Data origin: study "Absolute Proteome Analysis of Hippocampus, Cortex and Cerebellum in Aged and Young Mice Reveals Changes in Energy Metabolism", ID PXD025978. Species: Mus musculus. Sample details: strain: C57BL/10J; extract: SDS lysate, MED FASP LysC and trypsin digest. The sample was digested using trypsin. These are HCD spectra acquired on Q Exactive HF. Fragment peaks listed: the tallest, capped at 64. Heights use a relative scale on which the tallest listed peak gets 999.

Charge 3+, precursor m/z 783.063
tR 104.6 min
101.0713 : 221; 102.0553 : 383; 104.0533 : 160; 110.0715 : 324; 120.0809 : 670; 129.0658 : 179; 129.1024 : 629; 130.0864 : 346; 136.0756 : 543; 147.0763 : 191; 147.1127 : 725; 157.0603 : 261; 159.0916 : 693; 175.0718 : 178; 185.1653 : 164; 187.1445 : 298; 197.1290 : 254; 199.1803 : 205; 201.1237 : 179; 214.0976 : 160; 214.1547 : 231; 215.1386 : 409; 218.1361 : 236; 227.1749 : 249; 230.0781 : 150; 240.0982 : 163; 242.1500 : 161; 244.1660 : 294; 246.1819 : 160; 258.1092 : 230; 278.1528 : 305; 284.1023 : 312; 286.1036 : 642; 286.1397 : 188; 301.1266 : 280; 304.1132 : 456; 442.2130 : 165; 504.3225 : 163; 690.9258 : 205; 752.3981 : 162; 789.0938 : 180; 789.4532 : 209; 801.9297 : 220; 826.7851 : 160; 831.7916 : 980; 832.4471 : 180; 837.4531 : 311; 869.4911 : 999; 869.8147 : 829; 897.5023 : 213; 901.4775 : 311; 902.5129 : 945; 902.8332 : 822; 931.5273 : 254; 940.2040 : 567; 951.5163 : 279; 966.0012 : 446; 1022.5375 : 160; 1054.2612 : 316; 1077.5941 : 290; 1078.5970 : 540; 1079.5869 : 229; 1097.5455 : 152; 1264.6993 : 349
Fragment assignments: 147.1127 y1 +K, 278.1528 y2 +M, 504.3225 y4 +LL, 789.4532 y7 +GID, 752.3981 y13++, 801.9297 y14++ +V, 837.4531 y15++ +A, 901.4775 y16++ +Q, 966.0012 y17++ +E, 1022.5375 y18++ +I, 175.0718 b2 +SS, 304.1132 b3 +E, 129.1024 y1-H2O, 130.0864 y1-NH3, 157.0603 b2-H2O, 286.1036 b3-H2O, 147.0763 a2, 286.1397 int N[+0.9840]GI, 101.0713 Imm-Q, 102.0553 Imm-E, 104.0533 Imm-M
Shortlist:
1. SSEIEQAVQSLDRN[+0.9840]GIDLLMK - fairly confident
Modified residues: deamidation on N14 | Chemical formula: C98H167N27O37S | Intensity explained: 30% | Backbone bonds with an ion: 11 of 20 | Source protein: Actin-related protein 2/3 complex subunit 5-like protein (Arpc5l, Q9D898) | Position in protein: 90-110 | Species: Mus musculus | Neutral mass: 2346.167 Da | Order not fixed by the main ion series: Q9-N14, G15-D17